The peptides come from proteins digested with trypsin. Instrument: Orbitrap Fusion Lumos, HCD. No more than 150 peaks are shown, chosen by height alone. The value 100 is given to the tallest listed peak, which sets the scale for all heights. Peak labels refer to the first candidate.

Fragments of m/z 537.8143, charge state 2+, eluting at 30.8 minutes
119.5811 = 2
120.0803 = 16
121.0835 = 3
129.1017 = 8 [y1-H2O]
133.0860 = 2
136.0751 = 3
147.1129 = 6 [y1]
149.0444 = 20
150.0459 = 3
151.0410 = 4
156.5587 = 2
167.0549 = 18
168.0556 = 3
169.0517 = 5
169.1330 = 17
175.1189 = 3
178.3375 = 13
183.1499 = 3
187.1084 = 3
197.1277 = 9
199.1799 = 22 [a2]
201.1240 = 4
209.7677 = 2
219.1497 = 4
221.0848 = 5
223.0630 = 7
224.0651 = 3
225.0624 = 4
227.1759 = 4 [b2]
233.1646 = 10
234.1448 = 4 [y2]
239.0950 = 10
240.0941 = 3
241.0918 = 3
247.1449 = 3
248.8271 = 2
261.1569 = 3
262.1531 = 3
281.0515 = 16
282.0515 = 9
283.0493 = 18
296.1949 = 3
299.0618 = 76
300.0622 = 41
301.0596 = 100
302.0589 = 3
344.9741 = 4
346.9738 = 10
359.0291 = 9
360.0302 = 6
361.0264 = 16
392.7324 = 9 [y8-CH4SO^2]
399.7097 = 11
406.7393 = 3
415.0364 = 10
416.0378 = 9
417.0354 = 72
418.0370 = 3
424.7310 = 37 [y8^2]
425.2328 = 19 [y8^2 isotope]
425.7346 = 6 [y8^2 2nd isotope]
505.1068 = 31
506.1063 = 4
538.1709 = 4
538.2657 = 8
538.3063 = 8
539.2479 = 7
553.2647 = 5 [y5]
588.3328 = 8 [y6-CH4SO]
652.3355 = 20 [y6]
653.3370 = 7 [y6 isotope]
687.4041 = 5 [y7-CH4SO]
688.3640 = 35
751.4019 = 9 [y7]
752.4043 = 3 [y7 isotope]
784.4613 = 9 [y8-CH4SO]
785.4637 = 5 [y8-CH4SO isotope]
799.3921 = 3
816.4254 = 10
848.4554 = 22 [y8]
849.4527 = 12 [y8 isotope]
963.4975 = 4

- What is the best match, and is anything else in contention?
  1) LLPVVM[+15.9949]TASK | very strong

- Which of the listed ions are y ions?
  y1, y2, y5, y6, y7 and y8.